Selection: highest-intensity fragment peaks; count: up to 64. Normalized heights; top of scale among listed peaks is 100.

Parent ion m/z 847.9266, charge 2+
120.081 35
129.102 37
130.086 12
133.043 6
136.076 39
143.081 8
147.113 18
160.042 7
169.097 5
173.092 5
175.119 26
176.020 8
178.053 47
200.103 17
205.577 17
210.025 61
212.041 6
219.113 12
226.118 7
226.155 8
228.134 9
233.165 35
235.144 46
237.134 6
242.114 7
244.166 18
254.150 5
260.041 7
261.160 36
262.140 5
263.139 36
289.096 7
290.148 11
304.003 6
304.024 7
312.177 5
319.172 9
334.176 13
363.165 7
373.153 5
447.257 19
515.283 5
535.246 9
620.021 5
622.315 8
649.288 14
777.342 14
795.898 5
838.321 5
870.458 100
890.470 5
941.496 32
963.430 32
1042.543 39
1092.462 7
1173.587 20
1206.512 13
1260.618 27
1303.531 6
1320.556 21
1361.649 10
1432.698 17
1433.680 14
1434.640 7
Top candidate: YVATSMTAPSNFLHR
Confidence: 99%
Also possible: none close
Mods: none | Elemental formula: C75H115N21O22S | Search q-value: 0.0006 | Protein match: Inactive hydroxysteroid dehydrogenase-like protein 1 (HSDL1, Q3SXM5) | Location: 250-264 | Protein's organism: Homo sapiens | Stretches of unproven order: Y1-V2, P9-L13
Peak labels: 120.081 (Imm-F), 136.076 (Imm-Y), 169.097 (AP internal), 173.092 (AT internal), 175.119 (y1), 233.165 (FL-CO internal), 235.144 (a2), 261.160 (FL internal), 263.139 (b2), 312.177 (y2), 334.176 (b3), 870.458 (y7), 941.496 (y8), 1042.543 (y9), 1173.587 (y10), 1260.618 (y11), 1432.698 (y13)

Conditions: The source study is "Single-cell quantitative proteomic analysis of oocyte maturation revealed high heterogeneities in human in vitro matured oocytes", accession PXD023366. Taxonomy: Homo sapiens. The sample: material: oocyte (single cell); time: metaphase II; treatment: in vivo maturation. The enzyme used for digestion was trypsin. Fragment spectra were generated by HCD and measured on Q Exactive HF.